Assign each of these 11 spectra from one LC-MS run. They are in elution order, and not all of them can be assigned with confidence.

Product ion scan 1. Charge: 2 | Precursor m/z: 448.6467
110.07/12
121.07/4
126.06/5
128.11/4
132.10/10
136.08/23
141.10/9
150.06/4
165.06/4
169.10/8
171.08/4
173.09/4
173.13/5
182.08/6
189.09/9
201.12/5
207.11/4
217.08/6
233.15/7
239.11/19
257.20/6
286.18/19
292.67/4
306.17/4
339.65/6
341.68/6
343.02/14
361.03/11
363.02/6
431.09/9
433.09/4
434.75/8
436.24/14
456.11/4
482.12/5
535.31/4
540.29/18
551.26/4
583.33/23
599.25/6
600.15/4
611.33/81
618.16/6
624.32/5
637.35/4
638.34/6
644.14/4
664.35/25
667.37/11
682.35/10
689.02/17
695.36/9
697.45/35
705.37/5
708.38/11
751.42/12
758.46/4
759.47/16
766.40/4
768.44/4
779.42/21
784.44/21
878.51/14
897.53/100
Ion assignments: -
Candidate: no peptide assigned

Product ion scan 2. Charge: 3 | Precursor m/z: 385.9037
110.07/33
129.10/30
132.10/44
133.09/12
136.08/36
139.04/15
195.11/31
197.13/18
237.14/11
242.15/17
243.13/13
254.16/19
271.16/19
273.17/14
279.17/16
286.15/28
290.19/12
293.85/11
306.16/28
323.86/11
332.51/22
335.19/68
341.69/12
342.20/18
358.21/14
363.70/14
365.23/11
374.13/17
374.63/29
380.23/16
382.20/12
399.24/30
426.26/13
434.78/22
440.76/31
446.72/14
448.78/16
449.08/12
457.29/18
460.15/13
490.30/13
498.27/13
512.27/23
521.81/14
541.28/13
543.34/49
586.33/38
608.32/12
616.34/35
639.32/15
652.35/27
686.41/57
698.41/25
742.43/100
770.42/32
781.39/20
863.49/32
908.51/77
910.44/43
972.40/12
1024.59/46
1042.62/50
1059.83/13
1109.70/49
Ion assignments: 132.10 (y1+ +L) | 286.15 (b2+ +RE) | 271.16 (b4++ +VR) | 335.19 (b5++ +Q) | 399.24 (b6++ +K) | 448.78 (b7++ +V) | 242.15 (y2-H2O+) | 243.13 (y2-NH3+) | 652.35 (b5-NH3+) | 380.23 (prec-NH3+++)
Candidate: REVRQKVQL
Assignment confidence: secure
Competing matches: none
Formula: C49H90N18O14
Error: +0.8 ppm
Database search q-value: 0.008
Protein match: 2-oxoglutarate and iron-dependent oxygenase domain-containing protein 3 (OGFOD3, Q6PK18)
Organism: Homo sapiens

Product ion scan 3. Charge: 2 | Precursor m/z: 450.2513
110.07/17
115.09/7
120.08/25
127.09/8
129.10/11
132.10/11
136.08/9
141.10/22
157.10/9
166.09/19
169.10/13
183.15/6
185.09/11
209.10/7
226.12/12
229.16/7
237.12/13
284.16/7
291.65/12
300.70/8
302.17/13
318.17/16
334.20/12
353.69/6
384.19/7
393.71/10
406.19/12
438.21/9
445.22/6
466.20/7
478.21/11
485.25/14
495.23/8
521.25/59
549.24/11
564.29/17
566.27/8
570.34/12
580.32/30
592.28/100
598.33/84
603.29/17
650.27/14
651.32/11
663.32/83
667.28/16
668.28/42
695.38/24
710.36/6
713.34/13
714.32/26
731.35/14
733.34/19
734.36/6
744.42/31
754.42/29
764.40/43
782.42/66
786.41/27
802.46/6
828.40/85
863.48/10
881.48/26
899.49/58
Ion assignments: 302.17 (y3+ +PSV) | 786.41 (y8+) | 393.71 (y8++) | 598.33 (b6+) | 695.38 (b7+ +P) | 782.42 (b8+ +S) | 284.16 (y3-H2O+) | 580.32 (b6-H2O+) | 764.40 (b8-H2O+) | 570.34 (a6+) | 754.42 (a8+) | 899.49 (prec+)
Candidate: LSSGRPPSV
Assignment confidence: outside chance
Competing matches: PRSISGPSV [outside chance]
The fragments do not clearly separate these candidates.
Looks chimeric with: APQSAHAAF, 2+, precursor 450.22. Ions: 166.09 (y1+) | 169.10 (b2+) | 237.12 (y2+) | 384.19 (b4+) | 445.22 (y4+) | 592.28 (b6+) | 603.29 (y6+) | 663.32 (b7+) | 731.35 (y7+) | 734.36 (b8+) | 828.40 (y8+)

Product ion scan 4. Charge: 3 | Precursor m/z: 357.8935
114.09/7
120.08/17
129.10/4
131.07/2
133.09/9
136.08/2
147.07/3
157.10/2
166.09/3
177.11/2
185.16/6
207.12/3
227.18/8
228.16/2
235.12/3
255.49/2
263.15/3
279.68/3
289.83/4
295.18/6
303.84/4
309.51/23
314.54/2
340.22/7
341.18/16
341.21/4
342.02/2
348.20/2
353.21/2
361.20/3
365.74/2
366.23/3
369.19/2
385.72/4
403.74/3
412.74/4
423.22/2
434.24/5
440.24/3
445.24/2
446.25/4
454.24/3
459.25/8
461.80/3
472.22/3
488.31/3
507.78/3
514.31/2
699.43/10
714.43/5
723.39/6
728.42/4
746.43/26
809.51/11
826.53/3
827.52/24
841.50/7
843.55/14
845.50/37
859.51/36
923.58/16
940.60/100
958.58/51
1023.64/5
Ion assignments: -
Candidate: not identified

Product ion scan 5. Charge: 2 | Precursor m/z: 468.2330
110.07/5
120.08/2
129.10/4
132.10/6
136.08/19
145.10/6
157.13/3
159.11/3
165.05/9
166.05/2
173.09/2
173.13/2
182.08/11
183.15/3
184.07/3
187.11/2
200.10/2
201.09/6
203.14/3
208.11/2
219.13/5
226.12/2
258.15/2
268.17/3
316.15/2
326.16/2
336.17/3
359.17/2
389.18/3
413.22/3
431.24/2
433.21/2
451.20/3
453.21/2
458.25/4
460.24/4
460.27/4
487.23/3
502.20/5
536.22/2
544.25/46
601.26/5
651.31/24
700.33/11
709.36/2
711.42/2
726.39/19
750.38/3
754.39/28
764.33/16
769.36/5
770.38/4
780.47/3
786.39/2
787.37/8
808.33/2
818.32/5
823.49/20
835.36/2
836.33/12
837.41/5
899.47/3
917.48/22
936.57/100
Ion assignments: 182.08 (y1+ +Y) | 359.17 (b3+ +RSD) | 487.23 (b5+ +GA) | 544.25 (b6+ +G) | 754.39 (b8+ +PL) | 726.39 (a8+) | 226.12 (internal AGP) | 268.17 (internal GPL) | 136.08 (imm Y)
Candidate: RSDGAGPLY
Assignment confidence: favoured
Competing matches: none

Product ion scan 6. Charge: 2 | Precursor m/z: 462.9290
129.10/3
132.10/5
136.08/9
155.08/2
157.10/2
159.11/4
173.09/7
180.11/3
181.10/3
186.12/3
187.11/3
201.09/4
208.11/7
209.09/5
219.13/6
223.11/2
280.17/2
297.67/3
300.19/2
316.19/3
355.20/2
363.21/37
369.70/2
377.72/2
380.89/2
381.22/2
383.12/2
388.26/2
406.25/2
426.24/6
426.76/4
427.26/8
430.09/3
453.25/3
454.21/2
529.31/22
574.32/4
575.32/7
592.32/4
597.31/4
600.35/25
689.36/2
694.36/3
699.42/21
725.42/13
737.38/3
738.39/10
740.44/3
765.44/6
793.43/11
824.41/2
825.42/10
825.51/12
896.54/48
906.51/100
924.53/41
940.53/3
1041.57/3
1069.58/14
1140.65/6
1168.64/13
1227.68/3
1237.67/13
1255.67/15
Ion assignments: -
Candidate: not identified

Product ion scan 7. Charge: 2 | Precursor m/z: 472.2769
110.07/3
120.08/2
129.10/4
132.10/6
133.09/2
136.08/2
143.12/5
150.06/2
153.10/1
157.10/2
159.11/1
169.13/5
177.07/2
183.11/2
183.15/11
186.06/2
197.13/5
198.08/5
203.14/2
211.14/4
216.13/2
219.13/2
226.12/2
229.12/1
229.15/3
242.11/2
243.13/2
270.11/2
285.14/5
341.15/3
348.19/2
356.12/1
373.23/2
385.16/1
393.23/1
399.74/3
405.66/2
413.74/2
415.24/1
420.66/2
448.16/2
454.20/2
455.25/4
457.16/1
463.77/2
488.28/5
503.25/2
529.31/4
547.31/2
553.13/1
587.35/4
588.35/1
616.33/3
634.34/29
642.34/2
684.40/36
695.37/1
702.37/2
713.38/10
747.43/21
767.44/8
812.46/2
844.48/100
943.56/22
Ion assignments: 132.10 (y1+ +L) | 203.14 (y2+ +A) | 547.31 (y5+ +KSE) | 634.34 (y6+ +S) | 747.43 (y7+ +I) | 844.48 (y8+ +P) | 197.13 (b2+ +VP) | 812.46 (b8+) | 616.33 (y6-H2O+) | 413.74 (y8-H2O++) | 169.13 (a2+) | 183.15 (internal PI-CO) | 211.14 (internal PI) | 216.13 (internal SK) | 642.34 (internal PISKSE)
Candidate: VPISKSEAL
Assignment confidence: probable
Competing matches: none
Formula: C42H74N10O14
Error: +0.7 ppm
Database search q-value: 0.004
Protein match: Probable ATP-dependent RNA helicase DHX40 (DHX40, Q8IX18)
Organism: Homo sapiens

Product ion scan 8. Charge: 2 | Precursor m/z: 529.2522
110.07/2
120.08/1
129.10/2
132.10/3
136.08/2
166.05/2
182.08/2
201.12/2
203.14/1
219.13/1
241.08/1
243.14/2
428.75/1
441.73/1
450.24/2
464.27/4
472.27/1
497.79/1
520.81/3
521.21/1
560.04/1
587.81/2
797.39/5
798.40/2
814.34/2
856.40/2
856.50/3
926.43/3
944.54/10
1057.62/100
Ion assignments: -
Candidate: unassigned

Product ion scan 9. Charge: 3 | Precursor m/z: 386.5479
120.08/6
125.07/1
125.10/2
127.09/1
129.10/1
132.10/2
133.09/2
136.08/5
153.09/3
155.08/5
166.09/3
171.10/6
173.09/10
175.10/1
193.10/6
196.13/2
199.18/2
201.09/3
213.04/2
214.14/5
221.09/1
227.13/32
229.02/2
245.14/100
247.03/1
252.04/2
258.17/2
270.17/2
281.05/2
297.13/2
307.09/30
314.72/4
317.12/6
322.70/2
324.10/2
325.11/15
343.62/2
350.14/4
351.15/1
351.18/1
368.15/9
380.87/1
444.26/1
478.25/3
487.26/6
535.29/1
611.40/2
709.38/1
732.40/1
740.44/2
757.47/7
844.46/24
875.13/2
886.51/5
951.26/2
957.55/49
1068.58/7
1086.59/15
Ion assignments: 132.10 (y1+ +L) | 258.17 (y4++ +RAR) | 314.72 (y5++ +L) | 757.47 (y6+ +E) | 886.51 (y7+ +E) | 957.55 (y8+ +A) | 1086.59 (y9+ +E) | 201.09 (b2+ +AE) | 611.40 (y5-NH3+) | 740.44 (y6-NH3+) | 1068.58 (y9-H2O+) | 173.09 (a2+) | 380.87 (prec-NH3+++)
Candidate: AEAEELRARL
Assignment confidence: secure
Competing matches: none
Formula: C48H84N16O17
Error: +1.6 ppm
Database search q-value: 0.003
Protein match: Myosin-9 (MYH9, P35579)
Organism: Homo sapiens

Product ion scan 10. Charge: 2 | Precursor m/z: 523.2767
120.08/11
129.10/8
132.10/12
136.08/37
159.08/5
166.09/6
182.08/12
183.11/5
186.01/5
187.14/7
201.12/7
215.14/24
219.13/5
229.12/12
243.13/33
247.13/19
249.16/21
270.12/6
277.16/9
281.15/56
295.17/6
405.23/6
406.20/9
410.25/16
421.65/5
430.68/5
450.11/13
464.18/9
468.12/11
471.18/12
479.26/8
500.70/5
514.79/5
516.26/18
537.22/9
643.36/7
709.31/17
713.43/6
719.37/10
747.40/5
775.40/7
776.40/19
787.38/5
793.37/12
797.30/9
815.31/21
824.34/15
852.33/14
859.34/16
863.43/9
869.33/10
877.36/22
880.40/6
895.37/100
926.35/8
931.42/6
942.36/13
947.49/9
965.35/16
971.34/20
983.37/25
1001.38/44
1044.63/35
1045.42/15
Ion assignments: -
Candidate: none found

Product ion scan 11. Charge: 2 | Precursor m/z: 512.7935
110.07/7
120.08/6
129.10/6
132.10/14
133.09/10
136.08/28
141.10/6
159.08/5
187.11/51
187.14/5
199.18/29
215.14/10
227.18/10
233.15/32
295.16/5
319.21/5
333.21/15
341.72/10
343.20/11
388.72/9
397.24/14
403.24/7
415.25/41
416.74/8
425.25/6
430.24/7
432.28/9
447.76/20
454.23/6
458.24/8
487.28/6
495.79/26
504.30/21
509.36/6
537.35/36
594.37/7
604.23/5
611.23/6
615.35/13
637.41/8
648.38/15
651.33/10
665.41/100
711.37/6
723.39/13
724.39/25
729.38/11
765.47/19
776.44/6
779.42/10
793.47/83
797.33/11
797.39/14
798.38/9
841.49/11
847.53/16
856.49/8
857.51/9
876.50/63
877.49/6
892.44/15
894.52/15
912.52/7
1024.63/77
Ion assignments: 132.10 (y1+ +L) | 233.15 (y2+ +T) | 615.35 (y5+ +PRE) | 856.49 (y8+ +AGL) | 215.14 (y2-H2O+) | 141.10 (a2+)
Candidate: APAGLPRETL
Assignment confidence: uncertain
Competing matches: none
Looks chimeric with: APRVLQQTL, 2+, precursor 513.31. Ions: 537.35 (b5+) | 665.41 (b6+) | 793.47 (b7+) | 894.52 (b8+)

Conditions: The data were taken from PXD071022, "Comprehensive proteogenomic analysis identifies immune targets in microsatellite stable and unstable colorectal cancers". Species of origin: Homo sapiens. Recorded for this sample: material: primary tumor tissue (colon); clinical group: colorectal adenocarcinoma; extract: HLA class I peptides (W6/32 immunoprecipitation). There was no protease digestion in this experiment. Instrument for these spectra: Orbitrap Ascend.